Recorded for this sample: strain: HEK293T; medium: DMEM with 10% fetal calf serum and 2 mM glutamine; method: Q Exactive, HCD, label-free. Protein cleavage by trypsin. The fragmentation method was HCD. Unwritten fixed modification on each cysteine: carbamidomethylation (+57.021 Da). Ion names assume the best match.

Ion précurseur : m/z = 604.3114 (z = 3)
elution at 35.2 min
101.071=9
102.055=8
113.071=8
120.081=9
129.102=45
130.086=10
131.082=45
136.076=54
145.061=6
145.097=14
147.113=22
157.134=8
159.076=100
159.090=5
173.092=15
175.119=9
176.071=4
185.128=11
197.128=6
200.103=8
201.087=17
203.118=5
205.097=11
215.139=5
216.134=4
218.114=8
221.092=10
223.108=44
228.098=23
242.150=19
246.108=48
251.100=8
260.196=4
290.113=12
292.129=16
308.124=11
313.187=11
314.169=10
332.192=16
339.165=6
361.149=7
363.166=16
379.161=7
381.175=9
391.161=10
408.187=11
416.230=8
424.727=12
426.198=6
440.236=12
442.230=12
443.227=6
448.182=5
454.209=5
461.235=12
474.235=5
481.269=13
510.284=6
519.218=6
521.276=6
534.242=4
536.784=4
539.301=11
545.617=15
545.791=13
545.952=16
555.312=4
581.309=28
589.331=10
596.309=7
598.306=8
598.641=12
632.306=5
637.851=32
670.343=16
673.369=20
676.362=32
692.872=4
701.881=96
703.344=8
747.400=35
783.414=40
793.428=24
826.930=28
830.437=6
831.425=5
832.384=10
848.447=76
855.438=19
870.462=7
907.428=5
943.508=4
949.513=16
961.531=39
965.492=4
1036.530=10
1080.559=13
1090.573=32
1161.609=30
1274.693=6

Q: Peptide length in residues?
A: 18 amino acid residues.

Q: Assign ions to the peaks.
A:
mz,ion
147.113,y1 +K
332.192,y3 +GQ
461.235,y4 +E
589.331,y5 +K
676.362,y6 +S
747.400,y7 +A
848.447,y8 +T
424.727,y8 2+
961.531,y9 +I
481.269,y9 2+
1090.573,y10 +E
545.791,y10 2+
1161.609,y11 +A
581.309,y11 2+
1274.693,y12 +L
637.851,y12 2+
673.369,y13 2+ +A
701.881,y14 2+ +G
783.414,y15 2+ +Y
826.930,y16 2+ +S
855.438,y17 2+ +G
159.076,b2 +TG
246.108,b3 +S
129.102,y1-H2O
130.086,y1-NH3
443.227,y4-H2O
830.437,y8-H2O
831.425,y8-NH3
536.784,y10-H2O 2+
692.872,y14-H2O 2+
228.098,b3-H2O
391.161,b4-H2O
448.182,b5-H2O
519.218,b6-H2O
632.306,b7-H2O
703.344,b8-H2O
832.384,b9-H2O
131.082,a2
218.114,a3
598.306,p-H2O 3+
598.641,p-NH3 3+
145.061,int(GS)
145.097,int(TA-CO)
157.134,int(AL-CO)
173.092,int(TA)
185.128,int(AL)
197.128,int(IT-H2O)
201.087,int(AE)
215.139,int(IT)
216.134,int(SK)
221.092,int(YG)
242.150,int(GAL)
290.113,int(GSY-H2O)
292.129,int(YGA)
308.124,int(GSY)
313.187,int(GALA)
314.169,int(LAE)
379.161,int(SYGA)
101.071,immonium Q
102.055,immonium E
136.076,immonium Y

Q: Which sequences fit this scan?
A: TGSYGALAEITASKEGQK (0.99)
Likely co-fragmented peptide: KMGVPYCIIK (2+, m/z 604.83): y2 260.196, b4 416.230, y6 793.428, y8 949.513, y9 1080.559